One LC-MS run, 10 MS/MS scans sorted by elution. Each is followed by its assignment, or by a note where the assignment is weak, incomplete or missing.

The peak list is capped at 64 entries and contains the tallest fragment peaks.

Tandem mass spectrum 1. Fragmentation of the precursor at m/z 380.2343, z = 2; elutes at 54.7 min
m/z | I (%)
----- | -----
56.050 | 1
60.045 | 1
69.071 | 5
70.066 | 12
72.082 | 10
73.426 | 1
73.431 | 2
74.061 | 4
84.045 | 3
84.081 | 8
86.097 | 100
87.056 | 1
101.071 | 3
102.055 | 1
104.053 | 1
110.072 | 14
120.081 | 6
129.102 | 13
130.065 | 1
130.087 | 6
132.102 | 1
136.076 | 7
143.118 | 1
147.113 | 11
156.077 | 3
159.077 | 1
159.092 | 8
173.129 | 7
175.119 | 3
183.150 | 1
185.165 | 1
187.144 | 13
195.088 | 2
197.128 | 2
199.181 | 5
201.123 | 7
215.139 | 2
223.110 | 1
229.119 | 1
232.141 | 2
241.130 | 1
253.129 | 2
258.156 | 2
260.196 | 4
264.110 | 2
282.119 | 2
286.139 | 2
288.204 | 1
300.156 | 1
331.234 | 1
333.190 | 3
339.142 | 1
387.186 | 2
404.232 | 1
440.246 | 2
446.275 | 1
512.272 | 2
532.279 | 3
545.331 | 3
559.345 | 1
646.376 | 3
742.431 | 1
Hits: {"LSDLAIK": "55%", "LSGELLK": "10%"}
Different peptides fit this precursor.
Ion assignments (first sequence):
- 60.05: imm(S)
- 84.08: imm(K-NH3)
- 86.10: imm(L/I)
- 129.10: y_1-H2O
- 130.09: y_1-NH3
- 147.11: y_1
- 173.13: a_2
- 201.12: b_2
- 229.12: int DL
- 260.20: y_2
- 300.16: int DLA
- 331.23: y_3
- 387.19: int SDLA
- 559.35: y_5
- 646.38: y_6

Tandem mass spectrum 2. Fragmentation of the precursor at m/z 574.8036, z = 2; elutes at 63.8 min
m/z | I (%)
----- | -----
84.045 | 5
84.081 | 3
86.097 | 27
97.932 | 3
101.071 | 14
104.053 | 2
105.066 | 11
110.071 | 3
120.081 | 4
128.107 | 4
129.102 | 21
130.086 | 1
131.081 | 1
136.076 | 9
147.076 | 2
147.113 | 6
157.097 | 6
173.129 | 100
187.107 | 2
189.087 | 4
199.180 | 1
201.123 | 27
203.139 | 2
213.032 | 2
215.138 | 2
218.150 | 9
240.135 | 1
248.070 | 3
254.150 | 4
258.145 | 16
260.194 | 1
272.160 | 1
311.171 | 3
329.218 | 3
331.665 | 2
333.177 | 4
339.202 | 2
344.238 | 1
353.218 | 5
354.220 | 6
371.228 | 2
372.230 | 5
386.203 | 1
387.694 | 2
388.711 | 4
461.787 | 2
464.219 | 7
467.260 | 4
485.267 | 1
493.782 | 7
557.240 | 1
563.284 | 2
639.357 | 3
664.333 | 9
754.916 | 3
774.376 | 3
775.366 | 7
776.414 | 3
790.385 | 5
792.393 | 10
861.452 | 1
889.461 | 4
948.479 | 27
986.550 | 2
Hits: {"TVGVQTVMDAK": "99%"}
Calculated mass: 1147.5907 Da; Protein's organism: Nematostella vectensis
Ion assignments:
- 84.05: imm(Q-NH3)
- 84.08: imm(K-NH3)
- 101.07: imm(Q)
- 104.05: imm(M)
- 129.10: y_1-H2O
- 130.09: y_1-NH3
- 147.11: y_1
- 157.10: int VG
- 173.13: a_2
- 201.12: b_2
- 218.15: y_2
- 240.14: b_3-H2O
- 258.15: b_3
- 333.18: y_3
- 339.20: b_4-H2O
- 386.20: int GVQT
- 387.69: y_7-H2O^2
- 464.22: y_4
- 467.26: b_5-H2O
- 485.27: b_5
- 563.28: y_5
- 664.33: y_6
- 774.38: y_7-H2O
- 775.37: y_7-NH3
- 792.39: y_7
- 948.48: y_9

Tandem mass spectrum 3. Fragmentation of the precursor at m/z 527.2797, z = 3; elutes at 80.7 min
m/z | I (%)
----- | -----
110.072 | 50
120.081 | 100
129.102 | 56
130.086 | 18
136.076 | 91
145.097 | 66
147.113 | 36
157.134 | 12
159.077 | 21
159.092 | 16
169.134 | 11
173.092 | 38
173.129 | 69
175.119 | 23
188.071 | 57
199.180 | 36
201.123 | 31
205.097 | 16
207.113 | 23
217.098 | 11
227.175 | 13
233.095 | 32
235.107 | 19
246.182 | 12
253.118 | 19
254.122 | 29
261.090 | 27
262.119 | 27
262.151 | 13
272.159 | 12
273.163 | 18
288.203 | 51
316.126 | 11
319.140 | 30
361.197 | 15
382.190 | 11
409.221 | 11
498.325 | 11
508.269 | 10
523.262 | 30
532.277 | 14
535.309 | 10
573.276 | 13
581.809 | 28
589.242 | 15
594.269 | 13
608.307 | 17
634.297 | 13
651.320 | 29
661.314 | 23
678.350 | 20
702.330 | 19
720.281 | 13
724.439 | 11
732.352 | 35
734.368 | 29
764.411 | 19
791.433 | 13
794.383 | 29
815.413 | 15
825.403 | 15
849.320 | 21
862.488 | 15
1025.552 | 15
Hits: {"TALMHYVDITSTVK picked at isotope +1": "98%"}
Calculated mass: 1577.8123 Da
Ion assignments:
- 110.07: imm(H)
- 129.10: y_1-H2O
- 130.09: y_1-NH3
- 136.08: imm(Y)
- 145.10: a_2
- 147.11: y_1
- 173.09: b_2
- 246.18: y_2
- 382.19: int LMH
- 535.31: y_5
- 581.81: y_10^2
- 862.49: y_8
- 1025.55: y_9

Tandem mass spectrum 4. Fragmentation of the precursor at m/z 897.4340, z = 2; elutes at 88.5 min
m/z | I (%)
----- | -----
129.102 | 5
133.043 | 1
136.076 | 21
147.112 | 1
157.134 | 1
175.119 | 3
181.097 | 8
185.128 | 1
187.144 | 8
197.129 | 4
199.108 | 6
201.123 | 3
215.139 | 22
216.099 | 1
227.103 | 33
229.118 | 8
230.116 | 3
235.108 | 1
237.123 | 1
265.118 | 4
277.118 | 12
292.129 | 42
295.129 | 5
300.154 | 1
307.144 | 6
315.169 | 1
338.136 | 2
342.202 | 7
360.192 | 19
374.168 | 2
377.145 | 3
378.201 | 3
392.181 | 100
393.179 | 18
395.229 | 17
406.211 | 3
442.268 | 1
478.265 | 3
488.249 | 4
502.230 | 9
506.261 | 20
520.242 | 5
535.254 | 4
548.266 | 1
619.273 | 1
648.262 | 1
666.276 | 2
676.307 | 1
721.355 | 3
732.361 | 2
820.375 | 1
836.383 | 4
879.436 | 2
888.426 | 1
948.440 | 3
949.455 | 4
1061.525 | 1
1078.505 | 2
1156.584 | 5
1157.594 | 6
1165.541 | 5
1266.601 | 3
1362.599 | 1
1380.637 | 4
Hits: {"IDLANTSEIDSVEVC[Carbamidomethyl]K picked at isotope +1": "99%"}
Calculated mass: 1791.8560 Da; Protein's organism: Nematostella vectensis
Ion assignments:
- 129.10: y_1-H2O
- 133.04: imm(C(cam))
- 147.11: y_1
- 201.12: a_2
- 229.12: b_2
- 307.14: y_2
- 342.20: b_3
- 395.23: b_4-H2O
- 406.21: y_3
- 535.25: y_4
- 721.36: y_6
- 836.38: y_7
- 888.43: precursor-NH3^2
- 949.46: y_8
- 1078.51: y_9
- 1165.54: y_10
- 1266.60: y_11
- 1362.60: y_12-H2O
- 1380.64: y_12

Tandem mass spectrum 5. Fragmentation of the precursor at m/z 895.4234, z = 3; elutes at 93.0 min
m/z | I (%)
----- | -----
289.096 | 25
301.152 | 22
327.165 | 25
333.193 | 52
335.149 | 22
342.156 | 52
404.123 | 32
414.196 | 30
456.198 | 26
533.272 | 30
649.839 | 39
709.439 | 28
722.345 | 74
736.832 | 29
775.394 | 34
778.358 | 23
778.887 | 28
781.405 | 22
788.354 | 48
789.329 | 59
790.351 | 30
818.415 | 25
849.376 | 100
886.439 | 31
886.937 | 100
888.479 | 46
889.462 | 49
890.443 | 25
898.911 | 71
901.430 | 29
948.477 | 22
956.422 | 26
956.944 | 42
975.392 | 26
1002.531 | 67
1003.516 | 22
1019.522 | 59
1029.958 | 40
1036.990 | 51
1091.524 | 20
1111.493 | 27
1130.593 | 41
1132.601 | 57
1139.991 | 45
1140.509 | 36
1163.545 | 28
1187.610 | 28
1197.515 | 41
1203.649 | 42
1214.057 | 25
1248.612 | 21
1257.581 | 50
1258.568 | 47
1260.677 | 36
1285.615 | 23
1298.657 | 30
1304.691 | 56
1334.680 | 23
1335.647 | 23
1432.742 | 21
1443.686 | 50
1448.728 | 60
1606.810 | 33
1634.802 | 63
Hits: {"VASTN[Ammonia-loss]GVC[Carbamidomethyl]DQLIGTGHSDAATIAEWK": "35%"}
Ion assignments:
- 333.19: y_2
- 404.12: int C[Carbamidomethyl]DQ
- 533.27: y_4
- 722.35: y_14^2
- 778.89: y_15^2
- 788.35: b_16-H2O^2
- 890.44: y_17-H2O^2
- 1036.99: y_19^2
- 1091.52: y_10
- 1163.55: y_22^2
- 1214.06: y_23^2
- 1257.58: y_24^2
- 1285.62: y_12
- 1443.69: y_14

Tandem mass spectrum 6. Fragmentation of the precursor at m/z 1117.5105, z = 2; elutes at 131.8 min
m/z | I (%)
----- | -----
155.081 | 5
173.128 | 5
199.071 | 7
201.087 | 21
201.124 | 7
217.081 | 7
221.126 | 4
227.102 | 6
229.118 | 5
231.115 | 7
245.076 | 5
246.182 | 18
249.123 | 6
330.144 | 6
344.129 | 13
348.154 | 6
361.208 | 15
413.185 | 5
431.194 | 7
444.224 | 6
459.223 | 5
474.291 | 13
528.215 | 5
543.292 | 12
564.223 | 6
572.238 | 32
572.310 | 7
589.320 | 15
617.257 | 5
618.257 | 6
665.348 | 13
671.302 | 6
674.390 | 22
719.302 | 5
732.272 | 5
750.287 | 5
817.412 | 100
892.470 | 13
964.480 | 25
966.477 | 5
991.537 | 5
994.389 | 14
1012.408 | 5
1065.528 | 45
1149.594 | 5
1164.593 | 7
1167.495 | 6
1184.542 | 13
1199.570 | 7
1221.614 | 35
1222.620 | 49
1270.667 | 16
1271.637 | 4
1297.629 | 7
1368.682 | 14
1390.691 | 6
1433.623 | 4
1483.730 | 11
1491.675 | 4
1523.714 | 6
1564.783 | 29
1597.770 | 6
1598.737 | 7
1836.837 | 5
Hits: {"EAFTDADN[Deamidated]FGVTFPMDLDVK picked at isotope +1": "55%", "EAFTDADNFGVTFPMDLDVK picked at isotope +2": "35%"}
The extra dalton could be deamidation or an isotope peak.
Protein's organism: Nematostella vectensis
Ion assignments (first sequence):
- 173.13: int VT-CO
- 199.07: int TD-H2O
- 201.09: b_2
- 201.12: int VT
- 217.08: int TD
- 221.13: int FT-CO
- 229.12: int DL
- 231.12: int FT-H2O
- 246.18: y_2
- 249.12: int FT
- 330.14: b_3-H2O
- 344.13: int PMD
- 348.15: b_3
- 361.21: y_3
- 431.19: b_4-H2O
- 474.29: y_4
- 564.22: b_5
- 572.24: int PMDLD
- 589.32: y_5
- 617.26: b_6-H2O
- 618.26: b_6-H2O+i
- 671.30: int PMDLDV
- 732.27: b_7-H2O
- 750.29: b_7
- 817.41: y_7
- 964.48: y_8
- 994.39: b_9-H2O
- 1065.53: y_9
- 1164.59: y_10
- 1221.61: y_11
- 1222.62: y_11+i
- 1368.68: y_12
- 1483.73: y_13
- 1598.74: y_14

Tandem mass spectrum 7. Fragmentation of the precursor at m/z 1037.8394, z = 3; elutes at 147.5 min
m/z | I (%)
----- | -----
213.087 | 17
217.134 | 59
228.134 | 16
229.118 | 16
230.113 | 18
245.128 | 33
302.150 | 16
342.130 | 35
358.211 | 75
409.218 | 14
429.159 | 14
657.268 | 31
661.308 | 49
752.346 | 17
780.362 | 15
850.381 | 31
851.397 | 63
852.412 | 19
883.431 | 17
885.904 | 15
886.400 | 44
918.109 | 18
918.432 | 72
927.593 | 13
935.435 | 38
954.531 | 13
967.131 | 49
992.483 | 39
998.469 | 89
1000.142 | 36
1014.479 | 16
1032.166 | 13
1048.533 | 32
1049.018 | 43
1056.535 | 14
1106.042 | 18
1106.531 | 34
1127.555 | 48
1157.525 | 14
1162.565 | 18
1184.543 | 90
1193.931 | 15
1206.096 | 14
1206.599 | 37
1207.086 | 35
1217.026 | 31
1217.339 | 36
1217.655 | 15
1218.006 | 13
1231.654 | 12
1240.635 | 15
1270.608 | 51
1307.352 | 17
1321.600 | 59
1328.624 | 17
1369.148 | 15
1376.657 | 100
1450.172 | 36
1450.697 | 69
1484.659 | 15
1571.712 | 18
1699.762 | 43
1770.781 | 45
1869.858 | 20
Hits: {"LPFPDESIDLIVAGASYHWFANQEAYR picked at isotope +2": "99%"}
Calculated mass: 3108.4981 Da; Protein's organism: Nematostella vectensis
Ion assignments:
- 213.09: int PD
- 217.13: int PF-CO
- 228.13: int VAG
- 229.12: int ID
- 245.13: int PF
- 342.13: int PDE
- 358.21: b_3
- 409.22: y_3
- 429.16: int PDES
- 657.27: int PDESID
- 661.31: y_10^2
- 780.36: y_6
- 850.38: y_14^2
- 851.40: y_7
- 885.90: y_15^2
- 886.40: y_15^2+i
- 935.44: y_16^2
- 967.13: y_25^3
- 998.47: y_8
- 1014.48: b_9
- 1048.53: y_18^2
- 1056.54: b_19^2
- 1106.04: y_19^2
- 1127.56: b_10
- 1162.57: y_20^2
- 1184.54: y_9
- 1206.10: y_21^2
- 1206.60: y_21^2+i
- 1240.64: b_11
- 1270.61: y_22^2
- 1321.60: y_10
- 1376.66: y_24^2
- 1450.17: y_25^2
- 1484.66: y_11
- 1571.71: y_12
- 1699.76: y_14
- 1770.78: y_15
- 1869.86: y_16

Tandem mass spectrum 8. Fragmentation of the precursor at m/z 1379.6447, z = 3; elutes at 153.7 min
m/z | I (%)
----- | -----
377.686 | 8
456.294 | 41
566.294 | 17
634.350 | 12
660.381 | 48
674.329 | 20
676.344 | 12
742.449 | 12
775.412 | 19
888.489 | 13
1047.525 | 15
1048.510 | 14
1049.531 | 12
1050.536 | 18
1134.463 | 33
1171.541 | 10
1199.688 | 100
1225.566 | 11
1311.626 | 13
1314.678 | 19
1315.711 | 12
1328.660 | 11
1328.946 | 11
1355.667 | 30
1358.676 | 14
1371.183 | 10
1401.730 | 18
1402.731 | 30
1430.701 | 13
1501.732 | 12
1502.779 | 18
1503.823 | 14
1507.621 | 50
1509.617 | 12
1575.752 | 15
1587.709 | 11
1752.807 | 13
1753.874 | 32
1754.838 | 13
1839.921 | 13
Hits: {"WFSGTSHDTDPEFPFGFVQLSSYTSDPTLIDGFPAIR picked at isotope +2": "70%", "WFSGTSHDTDPEFPFGFVQ[Deamidated]LSSYTSDPTLIDGFPAIR picked at isotope +1": "15%"}
The extra dalton could be deamidation or an isotope peak.
Protein's organism: Nematostella vectensis
Ion assignments (first sequence):
- 456.29: y_4
- 660.38: y_6
- 676.34: int PFGFVQ
- 775.41: y_7
- 888.49: y_8
- 1134.46: b_10
- 1199.69: y_11
- 1314.68: y_24^2
- 1401.73: y_13
- 1402.73: y_13+i
- 1502.78: y_14
- 1507.62: b_13
- 1839.92: y_17

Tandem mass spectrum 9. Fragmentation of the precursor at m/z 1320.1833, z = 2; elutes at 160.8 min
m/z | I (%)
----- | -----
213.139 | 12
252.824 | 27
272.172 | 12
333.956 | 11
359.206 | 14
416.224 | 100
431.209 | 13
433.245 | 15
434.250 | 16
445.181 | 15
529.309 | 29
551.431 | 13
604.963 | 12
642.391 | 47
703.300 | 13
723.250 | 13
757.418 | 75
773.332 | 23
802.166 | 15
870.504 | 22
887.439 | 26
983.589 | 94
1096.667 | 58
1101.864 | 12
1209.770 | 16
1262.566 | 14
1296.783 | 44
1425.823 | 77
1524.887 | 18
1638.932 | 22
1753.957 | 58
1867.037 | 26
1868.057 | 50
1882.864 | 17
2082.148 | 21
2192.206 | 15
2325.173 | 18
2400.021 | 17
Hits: {"WQNESQLDNVESLILLDLIGSPR": "99%"}
Calculated mass: 2638.3602 Da; Protein's organism: Nematostella vectensis
Ion assignments:
- 272.17: y_2
- 359.21: y_3
- 416.22: y_4
- 529.31: y_5
- 642.39: y_6
- 757.42: y_7
- 773.33: b_6
- 870.50: y_8
- 983.59: y_9
- 1096.67: y_10
- 1209.77: y_11
- 1296.78: y_12
- 1425.82: y_13
- 1524.89: y_14
- 1638.93: y_15
- 1753.96: y_16
- 1867.04: y_17
- 2082.15: y_19

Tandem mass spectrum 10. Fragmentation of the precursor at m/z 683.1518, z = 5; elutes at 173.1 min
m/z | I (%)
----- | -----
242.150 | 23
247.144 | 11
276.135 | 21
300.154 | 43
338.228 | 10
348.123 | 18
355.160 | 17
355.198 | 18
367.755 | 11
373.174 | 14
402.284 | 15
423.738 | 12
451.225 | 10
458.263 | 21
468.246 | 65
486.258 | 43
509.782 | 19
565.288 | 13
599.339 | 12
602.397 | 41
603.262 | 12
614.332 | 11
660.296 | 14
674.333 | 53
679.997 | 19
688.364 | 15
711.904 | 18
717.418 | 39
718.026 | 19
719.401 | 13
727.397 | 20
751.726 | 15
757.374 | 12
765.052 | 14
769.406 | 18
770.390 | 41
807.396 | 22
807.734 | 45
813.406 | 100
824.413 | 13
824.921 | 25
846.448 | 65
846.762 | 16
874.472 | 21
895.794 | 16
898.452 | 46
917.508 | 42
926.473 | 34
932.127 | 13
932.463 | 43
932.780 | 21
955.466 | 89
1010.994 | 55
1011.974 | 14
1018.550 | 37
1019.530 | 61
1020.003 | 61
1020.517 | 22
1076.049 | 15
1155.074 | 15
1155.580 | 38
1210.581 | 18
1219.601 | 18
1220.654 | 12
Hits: {"SVADLIQFVEGTLQNMQDKFQTAEDSIVKR picked at isotope +1": "99%"}
Calculated mass: 3409.7188 Da; Protein's organism: Nematostella vectensis
Ion assignments:
- 242.15: int IQ
- 247.14: int FV
- 276.14: int QF
- 300.15: int ADL
- 355.16: b_4-H2O
- 373.17: b_4
- 402.28: y_3
- 423.74: y_7^2
- 458.26: a_5
- 468.25: b_5-H2O
- 486.26: b_5
- 509.78: y_9^2
- 565.29: y_10-NH3^2
- 599.34: b_6
- 602.40: y_5
- 680.00: y_17^3
- 717.42: y_6
- 727.40: b_7
- 770.39: y_20^3
- 813.41: y_21^3
- 824.41: y_14-NH3^2
- 824.92: y_14-NH3^2+i
- 874.47: b_8
- 898.45: y_15^2
- 917.51: y_8
- 955.47: y_16^2
- 1010.99: y_17-NH3^2
- 1018.55: y_9
- 1076.05: y_18^2
- 1155.07: y_20^2
- 1155.58: y_20^2+i
- 1210.58: y_21-H2O^2
- 1219.60: y_21^2

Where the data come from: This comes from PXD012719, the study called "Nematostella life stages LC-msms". The analysed material came from Nematostella vectensis. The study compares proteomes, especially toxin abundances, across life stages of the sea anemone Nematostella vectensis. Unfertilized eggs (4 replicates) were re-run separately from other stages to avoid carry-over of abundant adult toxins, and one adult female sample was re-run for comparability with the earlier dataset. enzyme=trypsin. Instrument: Q Exactive; fragmentation: HCD.